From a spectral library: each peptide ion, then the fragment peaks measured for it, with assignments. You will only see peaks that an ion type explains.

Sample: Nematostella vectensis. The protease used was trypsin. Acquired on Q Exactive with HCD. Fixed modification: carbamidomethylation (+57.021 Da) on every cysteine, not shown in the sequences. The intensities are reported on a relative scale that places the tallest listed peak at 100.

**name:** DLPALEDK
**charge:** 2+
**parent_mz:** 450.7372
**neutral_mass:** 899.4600
mass	I	Ion
70.066	31	imm(P)
84.081	5	imm(K-NH3)
86.097	100	imm(L/I)
102.055	2	imm(E)
129.102	8	y1-H2O
130.086	2	y1-NH3
141.102	9	int PA-CO
147.112	7	y1
157.134	5	int AL-CO
169.097	11	int PA
185.128	6	int AL
201.123	71	a2
229.118	8	b2
262.139	9	y2
282.181	4	int LPA
336.682	46	y6++
358.163	1	int LED
373.170	3	y3-H2O
391.181	2	y3
411.224	6	int PALE
504.268	8	y4
526.249	5	int PALED
575.305	9	y5
672.356	21	y6
Reliability: 0.99

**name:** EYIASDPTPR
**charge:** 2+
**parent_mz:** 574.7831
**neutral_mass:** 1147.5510
mass	I	Ion
84.045	16	imm(E-H2O)
86.097	100	imm(L/I)
102.055	11	a1
136.076	38	imm(Y)
175.119	11	y1
265.118	46	a2
275.103	10	b2-H2O
293.113	31	b2
388.187	17	b3-H2O
470.272	79	y4
585.298	6	y5
672.329	21	y6
743.366	35	y7
856.452	13	y8
Reliability: 0.99